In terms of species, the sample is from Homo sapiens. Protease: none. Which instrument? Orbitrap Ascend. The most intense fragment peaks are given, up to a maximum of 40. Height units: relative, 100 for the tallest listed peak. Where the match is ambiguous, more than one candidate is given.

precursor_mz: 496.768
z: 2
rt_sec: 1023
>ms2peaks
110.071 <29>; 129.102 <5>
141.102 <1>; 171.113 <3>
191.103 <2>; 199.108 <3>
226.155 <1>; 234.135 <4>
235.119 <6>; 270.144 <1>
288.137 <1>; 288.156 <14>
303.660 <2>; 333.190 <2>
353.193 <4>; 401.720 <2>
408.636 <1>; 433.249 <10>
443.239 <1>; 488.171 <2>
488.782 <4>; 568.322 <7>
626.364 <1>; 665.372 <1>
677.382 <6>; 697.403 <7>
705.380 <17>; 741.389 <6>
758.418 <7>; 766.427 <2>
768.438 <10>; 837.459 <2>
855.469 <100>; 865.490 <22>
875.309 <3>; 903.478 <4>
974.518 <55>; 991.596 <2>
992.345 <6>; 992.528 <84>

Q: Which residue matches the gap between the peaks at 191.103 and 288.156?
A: The gap equals 97.053 and corresponds to proline (P), which has a residue mass of 97.053.

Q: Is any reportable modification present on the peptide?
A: No, none to report.

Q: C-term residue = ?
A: A (alanine).

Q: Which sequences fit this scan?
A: HPNRTVPTA, probability 99%

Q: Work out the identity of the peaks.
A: imm(H) (110.071), PT-CO internal (171.113), y2 (191.103), PT internal (199.108), b2 (235.119), y3-H2O (270.144), y3 (288.156), b5++ (303.660), b6++ (353.193), b7++ (401.720), b8-H2O++ (443.239), PNRTV internal (568.322), y6-H2O (626.364), PNRTVP internal (665.372), a6 (677.382), b6 (705.380), y7-NH3 (741.389), y7 (758.418), y8-H2O (837.459), y8 (855.469), b8 (903.478), precursor (992.528)

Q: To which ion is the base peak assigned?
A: For m/z 855.469, the assignment is y8: the last 8 residues (PNRTVPTA), charge 1+.